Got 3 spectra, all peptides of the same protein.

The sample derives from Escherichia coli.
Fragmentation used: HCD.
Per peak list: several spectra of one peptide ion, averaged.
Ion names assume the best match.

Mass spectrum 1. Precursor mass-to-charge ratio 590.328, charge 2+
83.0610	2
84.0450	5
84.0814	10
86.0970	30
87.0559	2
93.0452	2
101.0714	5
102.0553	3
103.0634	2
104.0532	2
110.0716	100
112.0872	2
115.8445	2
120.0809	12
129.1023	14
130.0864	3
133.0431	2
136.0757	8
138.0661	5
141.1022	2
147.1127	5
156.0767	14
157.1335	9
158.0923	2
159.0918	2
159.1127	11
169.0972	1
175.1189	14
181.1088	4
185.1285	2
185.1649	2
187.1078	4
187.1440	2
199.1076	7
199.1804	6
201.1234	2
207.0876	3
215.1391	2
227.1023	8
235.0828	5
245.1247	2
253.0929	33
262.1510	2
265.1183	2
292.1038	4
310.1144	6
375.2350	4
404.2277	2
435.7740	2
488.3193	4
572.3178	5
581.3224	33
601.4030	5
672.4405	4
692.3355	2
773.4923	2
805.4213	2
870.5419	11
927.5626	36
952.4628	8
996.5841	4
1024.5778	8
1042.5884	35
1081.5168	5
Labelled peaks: 175.12 (y1 +R), 262.15 (y2 +S), 375.24 (y3 +L), 488.32 (y4 +I), 601.40 (y5 +L), 672.44 (y6 +A), 773.49 (y7 +T), 870.54 (y8 +P), 435.77 (y8(2+)), 927.56 (y9 +G), 1042.59 (y10 +N(deam)), 253.09 (b2 +HN(deam)), 310.11 (b3 +G), 692.34 (b7), 805.42 (b8 +I), 158.09 (y1-17), 245.12 (y2-17), 1024.58 (y10-18), 235.08 (b2-18), 292.10 (b3-18), 581.32 (prec-18(2+)), 157.13 (AL-28 internal), 185.13 (AL internal), 199.11 (PT internal), 201.12 (LS internal), 86.10 (immonium L/I), 110.07 (immonium H), 112.09 (immonium R-17)
Rank 1: HN(deam)GPTALILSR
Match confidence: 0.99

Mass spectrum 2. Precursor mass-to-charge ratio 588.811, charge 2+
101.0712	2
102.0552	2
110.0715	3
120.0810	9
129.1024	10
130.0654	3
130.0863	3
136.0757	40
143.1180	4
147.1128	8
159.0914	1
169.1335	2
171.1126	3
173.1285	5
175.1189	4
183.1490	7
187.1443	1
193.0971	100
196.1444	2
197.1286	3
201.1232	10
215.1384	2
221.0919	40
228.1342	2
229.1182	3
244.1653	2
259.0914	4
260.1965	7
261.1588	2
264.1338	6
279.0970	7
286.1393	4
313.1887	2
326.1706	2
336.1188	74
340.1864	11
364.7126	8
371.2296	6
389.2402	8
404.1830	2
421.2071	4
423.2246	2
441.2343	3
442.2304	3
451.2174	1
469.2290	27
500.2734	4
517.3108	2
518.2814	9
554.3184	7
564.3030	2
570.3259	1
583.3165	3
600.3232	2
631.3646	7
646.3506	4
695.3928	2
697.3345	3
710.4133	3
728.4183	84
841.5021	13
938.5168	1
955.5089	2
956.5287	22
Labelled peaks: 147.11 (y1 +K), 260.20 (y2 +L), 389.24 (y3 +E), 518.28 (y4 +E), 631.36 (y5 +L), 728.42 (y6 +P), 364.71 (y6(2+)), 841.50 (y7 +L), 956.53 (y8 +D), 221.09 (b2 +GY), 336.12 (b3 +D), 129.10 (y1-18), 130.09 (y1-17), 371.23 (y3-18), 500.27 (y4-18), 710.41 (y6-18), 938.52 (y8-18), 193.10 (a2), 201.12 (DL-28 internal), 229.12 (DL internal), 259.09 (EE internal), 279.10 (YD internal), 326.17 (DLP internal), 340.19 (PLE internal), 469.23 (PLEE internal), 102.06 (immonium E), 136.08 (immonium Y)
Rank 1: GYDLPLEELK
Match confidence: 0.99

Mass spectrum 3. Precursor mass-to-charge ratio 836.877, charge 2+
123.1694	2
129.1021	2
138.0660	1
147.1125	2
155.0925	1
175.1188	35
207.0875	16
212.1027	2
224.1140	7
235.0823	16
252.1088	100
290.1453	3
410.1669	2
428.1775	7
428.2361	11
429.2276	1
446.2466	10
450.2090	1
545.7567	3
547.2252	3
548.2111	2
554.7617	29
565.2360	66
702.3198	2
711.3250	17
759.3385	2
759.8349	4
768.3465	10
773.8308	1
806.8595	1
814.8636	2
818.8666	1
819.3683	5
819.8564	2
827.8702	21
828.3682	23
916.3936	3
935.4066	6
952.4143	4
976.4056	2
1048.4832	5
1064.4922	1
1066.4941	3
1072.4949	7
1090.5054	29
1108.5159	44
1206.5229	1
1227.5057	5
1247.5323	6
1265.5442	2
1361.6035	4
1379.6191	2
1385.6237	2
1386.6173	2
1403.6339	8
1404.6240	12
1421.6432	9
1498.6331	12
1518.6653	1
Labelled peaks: 175.12 (y1 +R), 290.15 (y2 +D), 446.25 (y3 +R), 1108.52 (y8), 554.76 (y8(2+)), 1421.64 (y11 +PTD), 711.33 (y11(2+)), 768.35 (y12(2+) +N), 252.11 (b2 +HN), 450.21 (b4 +PT), 565.24 (b5 +D), 1227.51 (b10), 1498.63 (b12 +RD), 428.24 (y3-18), 1090.51 (y8-18), 545.76 (y8-18(2+)), 1206.52 (y9-17), 1403.63 (y11-18), 1404.62 (y11-17), 702.32 (y11-18(2+)), 1518.67 (y12-17), 759.34 (y12-18(2+)), 759.83 (y12-17(2+)), 235.08 (b2-17), 547.23 (b5-18), 548.21 (b5-17), 224.11 (a2), 827.87 (prec-18(2+)), 828.37 (prec-17(2+)), 212.10 (NP internal), 428.18 (NPTD internal), 819.37 (PTWYDR internal)
Rank 1: HNPTDPTWYDRDR
Match confidence: 0.99

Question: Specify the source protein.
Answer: Transketolase 2 (tktB, P33570).

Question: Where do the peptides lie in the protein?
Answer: HNPTDPTWYDRDR (46-58), GYDLPLEELK (78-87), HNGPTALILSR (509-519).

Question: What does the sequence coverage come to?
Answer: 5% of the sequence (34 out of 667 residues).